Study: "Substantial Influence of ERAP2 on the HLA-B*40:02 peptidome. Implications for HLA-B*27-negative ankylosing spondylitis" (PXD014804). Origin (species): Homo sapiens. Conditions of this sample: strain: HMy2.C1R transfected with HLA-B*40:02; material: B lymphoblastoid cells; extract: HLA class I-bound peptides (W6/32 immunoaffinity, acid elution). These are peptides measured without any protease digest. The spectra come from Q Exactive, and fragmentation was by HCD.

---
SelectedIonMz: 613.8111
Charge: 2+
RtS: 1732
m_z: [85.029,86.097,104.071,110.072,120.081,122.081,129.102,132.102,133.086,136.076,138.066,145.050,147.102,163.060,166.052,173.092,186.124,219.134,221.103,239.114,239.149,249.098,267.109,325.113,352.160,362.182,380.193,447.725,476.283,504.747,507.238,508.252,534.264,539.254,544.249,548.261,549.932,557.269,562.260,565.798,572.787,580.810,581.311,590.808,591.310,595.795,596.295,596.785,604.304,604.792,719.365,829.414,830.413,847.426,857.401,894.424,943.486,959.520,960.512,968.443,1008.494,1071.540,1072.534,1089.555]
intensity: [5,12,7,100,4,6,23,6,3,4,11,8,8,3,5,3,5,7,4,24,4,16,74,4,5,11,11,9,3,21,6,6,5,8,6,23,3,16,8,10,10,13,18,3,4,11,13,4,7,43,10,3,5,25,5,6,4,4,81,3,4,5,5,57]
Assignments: 86.097 = imm. L/I, 110.072 = imm. H, 132.102 = y1, 219.134 = y2, 239.114 = a2, 249.098 = b2-H2O, 267.109 = b2, 362.182 = b3-H2O, 380.193 = b3, 447.725 = b7 2+, 504.747 = b8 2+, 508.252 = b4, 539.254 = b9-H2O 2+, 548.261 = b9 2+, 719.365 = y6, 829.414 = y7-H2O, 847.426 = y7, 943.486 = y8-NH3, 960.512 = y8, 1008.494 = b8, 1071.540 = y9-H2O, 1072.534 = y9-NH3, 1089.555 = y9
Best hit: HEIQRTENSL [98%]
Calculated monoisotopic mass: 1225.6051 Da | Precursor mass error: +2.1 ppm | Explained intensity: 62% | Bond coverage: 7 of 9 | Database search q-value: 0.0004 | From protein: Lysine-specific demethylase 2B (KDM2B, Q8NHM5) | Residues: 956-965 | Residues whose order the peaks leave open: R5-E7